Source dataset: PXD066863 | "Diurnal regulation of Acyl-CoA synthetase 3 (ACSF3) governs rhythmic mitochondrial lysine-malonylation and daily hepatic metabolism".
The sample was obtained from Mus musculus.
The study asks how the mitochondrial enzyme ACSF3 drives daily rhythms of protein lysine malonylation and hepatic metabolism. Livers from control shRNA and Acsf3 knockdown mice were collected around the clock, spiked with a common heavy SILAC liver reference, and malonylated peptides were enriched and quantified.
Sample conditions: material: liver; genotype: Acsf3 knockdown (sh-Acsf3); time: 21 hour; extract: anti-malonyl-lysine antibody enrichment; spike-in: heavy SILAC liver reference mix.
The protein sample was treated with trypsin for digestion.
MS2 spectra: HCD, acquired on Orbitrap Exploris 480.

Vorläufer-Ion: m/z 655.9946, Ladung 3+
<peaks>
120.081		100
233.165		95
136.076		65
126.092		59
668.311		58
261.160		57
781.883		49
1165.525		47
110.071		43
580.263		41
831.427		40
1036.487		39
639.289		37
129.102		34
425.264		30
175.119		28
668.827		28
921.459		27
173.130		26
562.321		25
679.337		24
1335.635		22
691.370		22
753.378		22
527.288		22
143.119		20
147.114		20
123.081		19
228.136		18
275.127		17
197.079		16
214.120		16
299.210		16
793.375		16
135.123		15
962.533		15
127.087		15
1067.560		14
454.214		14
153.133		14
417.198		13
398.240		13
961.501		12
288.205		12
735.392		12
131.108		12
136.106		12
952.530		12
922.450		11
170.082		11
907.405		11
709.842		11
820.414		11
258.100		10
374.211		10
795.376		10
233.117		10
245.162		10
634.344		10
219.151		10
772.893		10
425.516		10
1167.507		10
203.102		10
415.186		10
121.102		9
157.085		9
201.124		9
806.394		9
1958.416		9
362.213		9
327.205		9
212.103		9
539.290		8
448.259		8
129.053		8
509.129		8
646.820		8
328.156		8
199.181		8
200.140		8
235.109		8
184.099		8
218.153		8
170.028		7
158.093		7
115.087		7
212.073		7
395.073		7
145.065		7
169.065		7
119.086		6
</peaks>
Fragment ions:
175.12 → y1
288.21 → y2
425.26 → y3
562.32 → y4
691.37 → y5
820.41 → y6
921.46 → y7
1036.49 → y8
1165.53 → y9
261.16 → b2
158.09 → y1-NH3
795.38 → y13-NH3^2+
233.17 → a2
214.12 → VGG internal
228.14 → GGI internal
327.21 → VGGI internal
110.07 → immonium H
120.08 → immonium F
Peptide call: LFVGGIK[Malonyl]EDTEEHHLR
Estimated probability: 90%
Other possibilities: IFVGGIK[Malonyl]EDTEEHHLR (10%)
Mass alone cannot separate the I and L versions.
PTMs: malonylation on K7 | Precursor error: +1.4 ppm | Order taken from the database: L1-F2, V3-K7